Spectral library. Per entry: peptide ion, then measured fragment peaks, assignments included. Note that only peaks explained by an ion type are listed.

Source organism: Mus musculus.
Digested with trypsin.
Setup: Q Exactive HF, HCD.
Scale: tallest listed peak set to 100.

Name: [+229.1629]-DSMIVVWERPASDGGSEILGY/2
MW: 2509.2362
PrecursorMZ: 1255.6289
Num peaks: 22
136.08 10 imm(Y)
159.09 8 imm(W)
182.08 10 y1
230.17 77 cleaved tag
239.10 11 y2
345.20 60 b1
371.16 10 internal-PASD
404.23 18 a2
432.23 52 b2
535.27 34 a3
563.27 100 b3
648.36 25 a4
676.35 83 b4
747.43 8 a5
775.42 73 b5
858.43 37 b13++
858.94 49 b13++ M+1
874.49 57 b6
1023.49 29 b17++
1023.99 53 b17++ M+1
1080.04 9 b18++
1328.69 8 b9-NH3
P(correct): 0.99

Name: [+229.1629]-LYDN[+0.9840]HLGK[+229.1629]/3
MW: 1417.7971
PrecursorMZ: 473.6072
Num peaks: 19
110.07 100 imm(H)
136.08 8 imm(Y)
223.16 5 internal-HL-CO
230.17 35 cleaved tag
251.15 3 internal-HL
315.26 8 a1
342.22 3 y4++
343.25 16 b1
376.28 19 y1
428.21 3 b5-H2O++
433.30 72 y2
437.22 7 b5++
478.32 2 a2
506.32 8 b2
546.38 41 y3
621.34 24 b3
736.37 51 b4
855.42 4 b5-H2O
873.43 3 b5
P(correct): 0.99

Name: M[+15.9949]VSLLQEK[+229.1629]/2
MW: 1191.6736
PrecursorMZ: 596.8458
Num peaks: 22
173.13 11 internal-SL-CO
183.11 22 b2-CH4SO
201.12 11 internal-SL
219.12 100 a2
230.17 52 cleaved tag
242.15 6 internal-LQ
247.11 56 b2
270.14 18 b3-CH4SO
314.21 4 internal-SLL
316.13 37 b3-H2O
334.14 33 b3
365.22 6 y4-NH3++
376.28 61 y1
429.22 9 b4-H2O
487.31 7 y2-H2O
505.32 57 y2
615.37 9 y3-H2O
616.35 28 y3-NH3
633.38 65 y3
746.46 53 y4
859.54 17 y5
946.58 31 y6
P(correct): 0.99

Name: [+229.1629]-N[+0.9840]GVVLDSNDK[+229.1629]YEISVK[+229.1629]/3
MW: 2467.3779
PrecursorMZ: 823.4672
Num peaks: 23
136.08 7 imm(Y)
230.17 91 cleaved tag
345.20 100 b1
376.28 42 y1
402.22 6 b2
473.29 9 a3
475.34 12 y2
501.29 15 b3
562.38 23 y3
572.36 5 a4
600.36 14 b4
662.92 26 y7++
675.46 14 y4
713.44 6 b5
804.50 10 y5
820.97 18 y10++
828.47 21 b6
897.47 8 b12++
935.02 5 y12++
967.57 8 y6
984.56 5 y13++
1062.60 15 y15++
1144.57 14 b9
P(correct): 0.99

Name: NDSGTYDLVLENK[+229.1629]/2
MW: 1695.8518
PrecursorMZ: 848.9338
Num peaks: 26
136.08 23 imm(Y)
201.12 5 internal-DL-CO
202.08 8 a2
213.05 7 b2-NH3
228.10 7 internal-SGT-H2O
229.12 6 internal-DL
230.08 30 b2
230.17 100 cleaved tag
246.11 7 internal-SGT
279.10 8 internal-YD
299.10 9 b3-H2O
300.08 5 b3-NH3
317.11 7 b3
376.28 48 y1
380.14 8 internal-TYD
437.17 5 internal-GTYD
457.17 6 b5-H2O
473.29 8 y2-NH3
490.32 56 y2
601.35 10 y3-H2O
619.36 58 y3
732.45 93 y4
831.51 39 y5
944.60 18 y6
1059.62 18 y7
1222.69 7 y8
P(correct): 0.99

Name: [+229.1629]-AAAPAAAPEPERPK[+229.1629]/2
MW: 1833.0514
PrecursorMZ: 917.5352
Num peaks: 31
230.17 50 cleaved tag
240.13 6 internal-AAP
273.21 23 a1
301.21 37 b1
344.25 21 a2
372.24 86 b2
376.28 4 y1
415.29 25 a3
443.28 100 b3
473.33 19 y2
611.37 19 b5
612.40 8 y3-NH3
629.43 16 y3
654.41 7 a6
682.41 20 b6
696.39 11 y11++
731.91 6 y12++
753.45 14 b7
838.50 20 y5-NH3
855.52 43 y5
909.02 5 parent-NH3++
979.54 5 b9
1064.59 11 y7-NH3
1081.62 30 y7
1152.66 14 y8
1223.69 11 y9
1294.73 8 y10
1374.75 6 y11-NH3
1391.78 93 y11
1462.82 21 y12
1533.86 18 y13
P(correct): 0.99